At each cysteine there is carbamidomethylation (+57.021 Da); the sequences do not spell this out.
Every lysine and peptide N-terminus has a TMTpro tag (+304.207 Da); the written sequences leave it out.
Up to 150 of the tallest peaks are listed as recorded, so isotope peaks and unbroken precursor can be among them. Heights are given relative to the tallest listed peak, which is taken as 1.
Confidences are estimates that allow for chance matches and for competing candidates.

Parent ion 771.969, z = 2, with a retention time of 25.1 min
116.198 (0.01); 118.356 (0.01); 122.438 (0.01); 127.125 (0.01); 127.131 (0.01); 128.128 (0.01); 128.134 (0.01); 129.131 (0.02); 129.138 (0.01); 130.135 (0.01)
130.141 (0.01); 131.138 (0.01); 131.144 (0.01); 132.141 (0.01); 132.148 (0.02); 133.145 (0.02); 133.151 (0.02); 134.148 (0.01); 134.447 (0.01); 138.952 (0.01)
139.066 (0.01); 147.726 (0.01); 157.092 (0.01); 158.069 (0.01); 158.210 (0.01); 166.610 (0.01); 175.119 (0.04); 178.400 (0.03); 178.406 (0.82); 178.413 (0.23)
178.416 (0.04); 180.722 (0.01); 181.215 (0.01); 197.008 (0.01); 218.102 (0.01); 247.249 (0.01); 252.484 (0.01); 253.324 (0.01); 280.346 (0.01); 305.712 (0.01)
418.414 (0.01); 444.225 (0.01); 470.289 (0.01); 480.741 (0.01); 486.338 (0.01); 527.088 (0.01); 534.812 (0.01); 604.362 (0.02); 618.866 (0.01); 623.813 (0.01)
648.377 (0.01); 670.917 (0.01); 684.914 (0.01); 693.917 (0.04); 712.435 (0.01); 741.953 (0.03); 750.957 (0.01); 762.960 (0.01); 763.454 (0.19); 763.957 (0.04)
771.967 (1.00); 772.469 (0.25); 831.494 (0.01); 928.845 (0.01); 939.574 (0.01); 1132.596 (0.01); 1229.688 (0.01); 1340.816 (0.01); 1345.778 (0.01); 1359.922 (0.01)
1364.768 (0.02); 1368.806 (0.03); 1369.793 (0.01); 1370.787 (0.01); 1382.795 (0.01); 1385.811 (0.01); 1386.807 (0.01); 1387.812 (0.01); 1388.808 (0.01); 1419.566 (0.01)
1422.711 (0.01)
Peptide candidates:
  GLEARPEVVLR [0.70]
Measured neutral mass: 1541.923 Da
Peak labels:
175.119,y1
486.338,y4
712.435,y6
939.574,y8
470.289,y8++
534.812,y9++
604.362,b3
831.494,b5
1368.806,b10
684.914,b10++
1340.816,a10
762.960,prec-H2O++
763.454,prec-NH3++
771.967,prec++
127.125,reporter
127.131,reporter
128.128,reporter
128.134,reporter
129.131,reporter
129.138,reporter
130.135,reporter
130.141,reporter
131.138,reporter
131.144,reporter
132.141,reporter
132.148,reporter
133.145,reporter
133.151,reporter
134.148,reporter
763.957,prec-NH3++ iso1
772.469,prec++ iso1

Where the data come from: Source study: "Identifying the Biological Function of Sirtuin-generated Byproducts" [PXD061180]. The sample material stems from Homo sapiens. Conditions of this sample: strain: HCT116; material: cell lysate; extract: soluble fraction after 48-58 °C heat gradient; multiplexed treatments: water control, O-acetyl-ADP-ribose, ADP-ribose, nicotinamide, NAD, AMP (1 mM each). Digestion enzyme: trypsin. Instrument: Orbitrap Fusion Lumos (fragmentation by HCD).